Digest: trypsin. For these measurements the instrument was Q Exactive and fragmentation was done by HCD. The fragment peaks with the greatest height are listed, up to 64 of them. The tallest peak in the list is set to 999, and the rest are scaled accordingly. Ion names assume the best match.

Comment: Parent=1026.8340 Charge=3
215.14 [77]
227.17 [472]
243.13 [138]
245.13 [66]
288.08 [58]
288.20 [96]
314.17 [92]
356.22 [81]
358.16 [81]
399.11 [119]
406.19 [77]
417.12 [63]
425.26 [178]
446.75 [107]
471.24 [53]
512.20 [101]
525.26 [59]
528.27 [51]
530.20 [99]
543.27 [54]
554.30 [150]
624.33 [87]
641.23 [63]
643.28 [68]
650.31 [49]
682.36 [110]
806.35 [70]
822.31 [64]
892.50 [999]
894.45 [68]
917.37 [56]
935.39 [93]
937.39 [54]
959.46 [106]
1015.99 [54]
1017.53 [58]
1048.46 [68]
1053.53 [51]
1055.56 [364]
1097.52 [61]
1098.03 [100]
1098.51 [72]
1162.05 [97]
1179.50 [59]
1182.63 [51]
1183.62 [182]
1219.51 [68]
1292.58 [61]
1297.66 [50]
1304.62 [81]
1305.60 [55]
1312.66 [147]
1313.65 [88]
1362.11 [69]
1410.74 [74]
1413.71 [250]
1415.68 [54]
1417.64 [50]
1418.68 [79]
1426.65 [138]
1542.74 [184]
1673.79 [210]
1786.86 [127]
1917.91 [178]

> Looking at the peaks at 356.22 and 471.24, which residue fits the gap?
A residue mass of 115.03, that of aspartate (D), matches the observed gap of 115.02.

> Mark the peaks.
y2 = 288.20, y3 = 425.26, y4 = 554.30, y5 = 682.36, y7 = 892.50, y7++ = 446.75, y8 = 1055.56, y9 = 1183.62, y10 = 1312.66, y11 = 1413.71, y12 = 1542.74, y13 = 1673.79, y14 = 1786.86, y15 = 1917.91, y15++ = 959.46, y16++ = 1015.99, y17++ = 1097.52, y18++ = 1162.05, y21++ = 1304.62, y22++ = 1362.11, y23++ = 1426.65, b2 = 227.17, b3 = 356.22, b4 = 471.24, b5 = 528.27, b6 = 643.28, y23-H2O++ = 1417.64, LE-CO internal = 215.14, LE internal = 243.13, IM internal = 245.13, LED internal = 358.16, LEY internal = 406.19, y17++ M+1 = 1098.03

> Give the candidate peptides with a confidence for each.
{"LLEDGDLEYIMLMETEQYPLQEHLR": 0.99}

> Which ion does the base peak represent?
m/z 892.50 corresponds to y7, i.e. the last 7 residues (PLQEHLR), charge 1+.